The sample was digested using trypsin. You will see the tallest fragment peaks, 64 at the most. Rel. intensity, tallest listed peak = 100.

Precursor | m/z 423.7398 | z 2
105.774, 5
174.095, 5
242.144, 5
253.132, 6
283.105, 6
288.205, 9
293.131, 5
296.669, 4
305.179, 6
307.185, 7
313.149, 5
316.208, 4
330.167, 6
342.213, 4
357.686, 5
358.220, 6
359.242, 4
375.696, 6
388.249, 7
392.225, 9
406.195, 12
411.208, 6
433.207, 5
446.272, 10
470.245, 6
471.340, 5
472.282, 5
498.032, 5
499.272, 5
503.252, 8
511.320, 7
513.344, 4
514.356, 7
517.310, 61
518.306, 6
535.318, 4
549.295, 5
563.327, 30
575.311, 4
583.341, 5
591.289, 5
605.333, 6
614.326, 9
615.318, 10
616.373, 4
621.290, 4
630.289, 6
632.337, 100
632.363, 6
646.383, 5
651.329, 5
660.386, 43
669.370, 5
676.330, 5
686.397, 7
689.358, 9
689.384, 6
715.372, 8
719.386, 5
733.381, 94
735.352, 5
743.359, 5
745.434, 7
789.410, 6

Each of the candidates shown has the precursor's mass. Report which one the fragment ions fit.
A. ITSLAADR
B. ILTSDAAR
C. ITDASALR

C fits best.

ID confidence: secure
Peak annotations:
288.21 y2
359.24 y3
446.27 y4
517.31 y5
632.34 y6
733.38 y7
330.17 b3
342.21 y3-NH3
614.33 y6-H2O
615.32 y6-NH3
715.37 y7-H2O